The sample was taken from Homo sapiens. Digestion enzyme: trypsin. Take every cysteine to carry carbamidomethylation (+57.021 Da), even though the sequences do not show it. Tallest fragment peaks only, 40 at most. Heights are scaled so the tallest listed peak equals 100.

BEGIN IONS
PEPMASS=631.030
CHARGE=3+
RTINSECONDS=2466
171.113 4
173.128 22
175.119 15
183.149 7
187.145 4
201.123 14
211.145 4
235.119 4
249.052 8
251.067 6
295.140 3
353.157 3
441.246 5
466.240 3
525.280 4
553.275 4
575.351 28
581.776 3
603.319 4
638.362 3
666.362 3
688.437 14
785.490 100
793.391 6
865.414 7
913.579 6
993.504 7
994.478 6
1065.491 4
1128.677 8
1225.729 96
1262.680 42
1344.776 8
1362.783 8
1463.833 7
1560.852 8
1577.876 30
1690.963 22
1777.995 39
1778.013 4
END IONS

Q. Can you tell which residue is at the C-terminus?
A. Arginine (R).

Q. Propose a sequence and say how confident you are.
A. LSINTHPSQKPLSITVR
Estimated confidence: near certain, 99%
Alternatives: nothing close

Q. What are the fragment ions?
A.
mz,ion
785.490,y7
1225.729,y11
1777.995,y16
1577.876,y14
575.351,y5
1690.963,y15
173.128,a2
175.119,y1
201.123,b2
688.437,y6
1560.852,y14-NH3
1344.776,y12-H2O
1362.783,y12
1128.677,y10
1463.833,y13
183.149,internal PL-CO
913.579,y8
441.246,internal PSQK
211.145,internal PL
235.119,internal HP
638.362,a6
353.157,internal NTH
666.362,b6
466.240,internal INTH

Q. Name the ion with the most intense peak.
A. m/z 785.490 is y7: the last 7 residues (PLSITVR), charge 1+.

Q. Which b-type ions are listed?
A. b2 and b6.